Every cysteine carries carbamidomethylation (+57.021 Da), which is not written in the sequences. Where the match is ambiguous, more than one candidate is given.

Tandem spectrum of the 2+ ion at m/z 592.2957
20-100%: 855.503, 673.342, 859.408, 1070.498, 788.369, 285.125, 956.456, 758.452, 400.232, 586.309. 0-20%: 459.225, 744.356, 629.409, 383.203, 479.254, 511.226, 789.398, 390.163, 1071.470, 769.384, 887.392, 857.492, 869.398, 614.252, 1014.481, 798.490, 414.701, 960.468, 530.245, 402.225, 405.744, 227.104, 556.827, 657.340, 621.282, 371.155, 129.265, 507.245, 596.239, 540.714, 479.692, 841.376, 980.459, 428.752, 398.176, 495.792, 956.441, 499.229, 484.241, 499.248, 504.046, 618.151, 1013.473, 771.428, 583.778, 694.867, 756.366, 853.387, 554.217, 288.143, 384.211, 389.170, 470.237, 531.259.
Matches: {"IGGPADSWPQR": "99%"}
PTMs: none
Formula: C52H78N16O16
Theoretical neutral mass: 1182.5782 Da
Error: -1.1 ppm
Bond coverage: 8 of 10
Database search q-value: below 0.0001
Measured neutral mass: 1182.577 Da
Explained peaks: int(PADS) = 371.155 | y3-NH3 = 383.203 | y3 = 400.232 | int(SWPQ) = 499.229 | y9^2+ = 507.245 | prec-NH3^2+ = 583.778 | y4 = 586.309 | y5 = 673.342 | y6 = 788.369 | y7 = 859.408 | y8 = 956.456 | y9 = 1013.473 | y10 = 1070.498

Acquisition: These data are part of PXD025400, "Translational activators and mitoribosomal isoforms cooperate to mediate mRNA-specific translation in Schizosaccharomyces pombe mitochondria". Sample: Schizosaccharomyces pombe 927. Recorded for this sample: material: mitochondria; extract: anti-cMyc immunoprecipitate. The enzyme used for digestion was trypsin. Tandem mass spectra were obtained on timsTOF Pro.